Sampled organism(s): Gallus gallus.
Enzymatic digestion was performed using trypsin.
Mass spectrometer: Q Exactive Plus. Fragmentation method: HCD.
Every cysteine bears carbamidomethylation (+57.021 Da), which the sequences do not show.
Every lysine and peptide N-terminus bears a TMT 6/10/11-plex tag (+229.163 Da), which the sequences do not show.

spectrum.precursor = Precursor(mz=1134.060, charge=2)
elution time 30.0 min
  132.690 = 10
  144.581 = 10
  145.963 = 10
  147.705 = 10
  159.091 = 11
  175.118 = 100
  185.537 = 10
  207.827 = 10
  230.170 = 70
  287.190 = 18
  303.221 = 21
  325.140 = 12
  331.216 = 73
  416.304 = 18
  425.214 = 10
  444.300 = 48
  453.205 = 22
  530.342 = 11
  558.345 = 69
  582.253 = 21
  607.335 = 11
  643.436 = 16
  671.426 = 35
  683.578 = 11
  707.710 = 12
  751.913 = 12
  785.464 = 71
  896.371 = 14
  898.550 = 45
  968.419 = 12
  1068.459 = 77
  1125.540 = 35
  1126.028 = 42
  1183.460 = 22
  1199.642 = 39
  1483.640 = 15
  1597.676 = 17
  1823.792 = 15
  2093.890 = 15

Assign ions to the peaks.
175.118 → y1
453.205 → y3
582.253 → y4
896.371 → y7
1068.459 → y9
1823.792 → y15
331.216 → b1
444.300 → b2
558.345 → b3
671.426 → b4
785.464 → b5
898.550 → b6
1199.642 → b8
303.221 → a1
416.304 → a2
530.342 → a3
1125.540 → precursor-NH3++
159.091 → immonium W
230.170 → intact tag

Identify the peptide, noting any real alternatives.
TINLNLWDTAGQEEYDR [almost certain, 99%]

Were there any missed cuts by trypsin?
No.

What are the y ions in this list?
y1, y3, y4, y7, y9 and y15.

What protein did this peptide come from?
Rho-related GTP-binding protein RhoG (RHOG, R4GMA6), residues 207 to 223.

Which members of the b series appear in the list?
b1, b2, b3, b4, b5, b6 and b8.